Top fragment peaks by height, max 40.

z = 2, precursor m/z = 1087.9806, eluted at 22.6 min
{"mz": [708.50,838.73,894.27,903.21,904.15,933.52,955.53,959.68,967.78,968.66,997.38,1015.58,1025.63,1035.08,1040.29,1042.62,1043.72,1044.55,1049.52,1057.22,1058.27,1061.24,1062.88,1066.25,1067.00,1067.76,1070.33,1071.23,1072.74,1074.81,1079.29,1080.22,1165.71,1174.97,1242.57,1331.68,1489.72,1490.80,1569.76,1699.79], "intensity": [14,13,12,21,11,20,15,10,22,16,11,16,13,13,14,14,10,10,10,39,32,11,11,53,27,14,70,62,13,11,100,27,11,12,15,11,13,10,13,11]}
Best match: no peptide assigned
Precursor neutral mass: 2173.947 Da

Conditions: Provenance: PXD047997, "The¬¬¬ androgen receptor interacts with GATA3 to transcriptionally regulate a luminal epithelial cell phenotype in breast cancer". Taxonomy: Homo sapiens. Sample details: material: breast cancer cell line chromatin; extract: chromatin immunoprecipitation (RIME). Peptides were produced with trypsin as the protease. Instrument: LTQ Orbitrap Velos (fragmentation by CID). Fragment masses are of low resolution, good to about 0.5 m/z.